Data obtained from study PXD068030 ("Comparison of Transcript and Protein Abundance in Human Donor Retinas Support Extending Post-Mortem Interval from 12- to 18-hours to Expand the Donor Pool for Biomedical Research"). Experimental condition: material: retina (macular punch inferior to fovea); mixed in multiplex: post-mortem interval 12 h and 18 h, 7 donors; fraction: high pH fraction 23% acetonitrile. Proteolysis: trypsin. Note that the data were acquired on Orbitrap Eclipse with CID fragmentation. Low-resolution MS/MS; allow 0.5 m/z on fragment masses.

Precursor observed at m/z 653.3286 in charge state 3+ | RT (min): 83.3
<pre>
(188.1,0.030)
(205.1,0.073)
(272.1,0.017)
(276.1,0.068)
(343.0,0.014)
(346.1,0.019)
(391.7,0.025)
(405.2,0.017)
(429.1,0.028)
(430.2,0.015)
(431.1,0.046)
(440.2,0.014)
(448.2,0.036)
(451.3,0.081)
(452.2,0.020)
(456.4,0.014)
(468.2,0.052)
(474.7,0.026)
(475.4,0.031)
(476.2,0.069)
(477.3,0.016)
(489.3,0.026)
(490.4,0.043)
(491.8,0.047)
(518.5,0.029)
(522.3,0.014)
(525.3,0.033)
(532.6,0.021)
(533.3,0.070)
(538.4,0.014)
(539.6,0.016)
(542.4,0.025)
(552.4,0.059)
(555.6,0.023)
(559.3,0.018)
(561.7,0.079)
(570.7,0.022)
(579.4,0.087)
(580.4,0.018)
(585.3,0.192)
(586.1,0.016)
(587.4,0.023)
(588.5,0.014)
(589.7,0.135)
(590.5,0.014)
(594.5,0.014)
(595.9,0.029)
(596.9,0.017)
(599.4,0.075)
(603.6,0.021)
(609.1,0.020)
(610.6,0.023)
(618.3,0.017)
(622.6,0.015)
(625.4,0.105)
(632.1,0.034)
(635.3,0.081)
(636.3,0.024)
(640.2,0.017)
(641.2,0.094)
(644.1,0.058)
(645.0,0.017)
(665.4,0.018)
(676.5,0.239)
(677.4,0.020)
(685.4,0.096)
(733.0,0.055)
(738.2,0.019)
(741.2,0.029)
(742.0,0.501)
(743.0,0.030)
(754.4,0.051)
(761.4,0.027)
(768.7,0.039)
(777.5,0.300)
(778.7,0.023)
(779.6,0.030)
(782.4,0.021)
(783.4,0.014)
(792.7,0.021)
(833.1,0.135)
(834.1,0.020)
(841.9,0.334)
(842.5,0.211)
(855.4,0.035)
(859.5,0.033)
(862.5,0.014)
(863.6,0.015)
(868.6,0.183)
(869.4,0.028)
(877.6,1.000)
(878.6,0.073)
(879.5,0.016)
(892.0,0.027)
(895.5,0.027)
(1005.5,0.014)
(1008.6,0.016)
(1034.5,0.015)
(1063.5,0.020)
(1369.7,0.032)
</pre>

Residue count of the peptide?
Its length is 15 residues.

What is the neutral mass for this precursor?
Mass (neutral) 1956.964 Da, computed as (m/z − 1.00728) × 3.

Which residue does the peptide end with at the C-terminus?
Tryptophan, i.e. W.

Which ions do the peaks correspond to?
y1 205.1; y2 276.1; y4 476.2; y7 761.4; y10 1063.5; b2 475.4; b3 635.3; b4 782.4; b5 895.5; b8^2 599.4; b10 1369.7; b10^2 685.4; b11^2 742.0; b12^2 777.5; b13^2 841.9; b14^2 877.6; b10-18^2 676.5; b13-18^2 833.1; b14-18^2 868.6; a4 754.4; b9-18^2 or b9-17^2 641.2; y4 13C 477.3; b3 13C 636.3

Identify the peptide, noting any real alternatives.
- (tmtpro)-AVC(cam)M(ox)LSNTTAIAEAW: 99%

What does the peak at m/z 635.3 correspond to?
Ion: b3. m/z: 635.3. Corresponds to the first 3 residues (AVC), charge 1+.

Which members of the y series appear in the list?
y1, y2, y4, y7 and y10.

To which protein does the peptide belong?
Tubulin alpha-1A chain (TUBA1A, Q71U36), residues 374 to 388 (other genes whose proteins hold it: 5).